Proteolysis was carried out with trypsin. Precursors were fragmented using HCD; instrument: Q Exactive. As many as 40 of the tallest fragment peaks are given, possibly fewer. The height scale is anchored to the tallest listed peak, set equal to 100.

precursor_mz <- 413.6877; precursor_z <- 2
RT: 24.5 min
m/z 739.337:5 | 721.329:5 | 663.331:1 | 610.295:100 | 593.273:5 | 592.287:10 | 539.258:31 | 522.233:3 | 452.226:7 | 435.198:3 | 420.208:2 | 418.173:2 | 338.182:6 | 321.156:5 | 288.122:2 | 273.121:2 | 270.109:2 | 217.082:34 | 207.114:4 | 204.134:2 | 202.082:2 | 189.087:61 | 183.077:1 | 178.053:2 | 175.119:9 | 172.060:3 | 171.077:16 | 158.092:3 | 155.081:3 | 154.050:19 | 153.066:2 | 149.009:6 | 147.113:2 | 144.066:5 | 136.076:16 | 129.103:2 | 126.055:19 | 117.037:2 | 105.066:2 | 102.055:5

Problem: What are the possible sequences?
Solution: SEASNYR
Chance of being right: 0.99

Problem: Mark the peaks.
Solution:
- y1, 175.12
- y2, 338.18
- y3, 452.23
- y4, 539.26
- y5, 610.30
- y6, 739.34
- b2, 217.08
- b3, 288.12
- y1-NH3, 158.09
- y2-NH3, 321.16
- y3-NH3, 435.20
- y4-NH3, 522.23
- y5-H2O, 592.29
- y5-NH3, 593.27
- y6-H2O, 721.33
- b3-H2O, 270.11
- a2, 189.09
- internal-SN, 202.08
- internal-ASN, 273.12
- E immonium, 102.06
- Y immonium, 136.08

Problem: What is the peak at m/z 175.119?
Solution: m/z 175.119 is labelled y1, which refers to the last residue (R), charge 1+.

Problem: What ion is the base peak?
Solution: m/z 610.295: y5, the last 5 residues (ASNYR), charge 1+.